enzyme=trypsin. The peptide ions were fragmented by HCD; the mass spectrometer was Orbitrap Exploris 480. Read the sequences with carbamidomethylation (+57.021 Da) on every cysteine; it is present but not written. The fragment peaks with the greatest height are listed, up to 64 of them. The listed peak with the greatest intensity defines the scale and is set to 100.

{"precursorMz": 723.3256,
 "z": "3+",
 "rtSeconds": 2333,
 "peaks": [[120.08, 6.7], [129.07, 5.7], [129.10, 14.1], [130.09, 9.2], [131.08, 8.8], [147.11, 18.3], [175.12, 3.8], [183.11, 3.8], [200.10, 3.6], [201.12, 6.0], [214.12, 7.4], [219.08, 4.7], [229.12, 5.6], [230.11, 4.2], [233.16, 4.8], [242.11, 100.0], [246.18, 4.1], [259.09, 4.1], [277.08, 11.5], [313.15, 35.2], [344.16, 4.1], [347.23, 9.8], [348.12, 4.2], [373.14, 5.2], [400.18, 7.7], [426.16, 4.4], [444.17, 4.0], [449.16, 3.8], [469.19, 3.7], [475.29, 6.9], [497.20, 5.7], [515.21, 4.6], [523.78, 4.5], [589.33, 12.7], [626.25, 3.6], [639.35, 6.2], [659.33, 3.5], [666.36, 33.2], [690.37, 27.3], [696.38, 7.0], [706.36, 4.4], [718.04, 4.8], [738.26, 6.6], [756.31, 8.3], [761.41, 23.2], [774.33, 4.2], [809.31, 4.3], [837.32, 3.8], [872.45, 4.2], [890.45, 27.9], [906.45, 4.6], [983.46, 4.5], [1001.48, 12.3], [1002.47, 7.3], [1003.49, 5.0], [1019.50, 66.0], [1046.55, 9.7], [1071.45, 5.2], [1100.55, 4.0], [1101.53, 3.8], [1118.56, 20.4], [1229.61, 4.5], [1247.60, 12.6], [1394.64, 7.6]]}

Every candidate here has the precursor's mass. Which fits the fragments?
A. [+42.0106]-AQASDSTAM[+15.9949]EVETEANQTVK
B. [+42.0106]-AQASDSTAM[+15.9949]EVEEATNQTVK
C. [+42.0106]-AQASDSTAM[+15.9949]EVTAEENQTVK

The answer is B. In terms of matched b and y ions, the counts are 15 for A, 17 for B and 14 for C.

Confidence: 0.99
Fragment assignments:
242.11,b2
1019.50,y9
313.15,b3
890.45,y8
690.37,y6
761.41,y7
1118.56,y10
147.11,y1
129.10,y1-18
589.33,y5
1247.60,y11
1001.48,y9-18
277.08,internal-M[+15.9949]E
347.23,y3
130.09,y1-17
756.31,b8-18
400.18,b4
1394.64,y12
214.12,a2
1002.47,y9-17
475.29,y4
201.12,internal-TV
497.20,b5-18
229.12,internal-EV
219.08,internal-AM[+15.9949]
515.21,b5
1229.61,y11-18
872.45,y8-18
230.11,internal-QT
348.12,internal-AM[+15.9949]E
774.33,b8
259.09,internal-EE
246.18,y2
344.16,internal-TNQ
1100.55,y10-18
183.11,internal-TV-18
1101.53,y10-17
200.10,internal-QA